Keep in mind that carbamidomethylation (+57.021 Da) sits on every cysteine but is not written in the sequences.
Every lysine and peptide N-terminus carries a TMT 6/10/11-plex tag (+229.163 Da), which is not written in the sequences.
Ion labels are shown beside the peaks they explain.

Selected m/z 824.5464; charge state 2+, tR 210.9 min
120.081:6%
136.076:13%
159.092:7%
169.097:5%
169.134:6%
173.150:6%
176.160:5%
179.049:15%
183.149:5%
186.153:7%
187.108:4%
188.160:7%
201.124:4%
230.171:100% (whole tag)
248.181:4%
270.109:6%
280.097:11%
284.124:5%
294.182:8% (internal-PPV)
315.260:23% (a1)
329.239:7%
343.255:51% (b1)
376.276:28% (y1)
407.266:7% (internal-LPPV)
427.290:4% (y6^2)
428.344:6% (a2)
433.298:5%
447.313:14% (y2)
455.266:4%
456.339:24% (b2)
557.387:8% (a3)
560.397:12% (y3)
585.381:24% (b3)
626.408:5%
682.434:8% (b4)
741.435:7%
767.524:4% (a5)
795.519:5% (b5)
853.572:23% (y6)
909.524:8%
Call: LLEPLPPVLAK
Estimated probability: 0.99
Other contenders: n/a
Modifications: only the fixed ones
Formula: C74[13C]8H140N14[15N]2O18
Matched intensity: 70%
Bonds covered: 8 of 10
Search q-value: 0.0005
Measured neutral mass: 1647.078 Da
Order taken from the database: P6-V8

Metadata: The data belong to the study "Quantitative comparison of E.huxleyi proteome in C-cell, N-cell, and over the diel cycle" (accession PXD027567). Species sampled: Emiliania huxleyi. Protein digestion was performed with trypsin. Spectra were acquired by HCD fragmentation; the instrument was Q Exactive HF.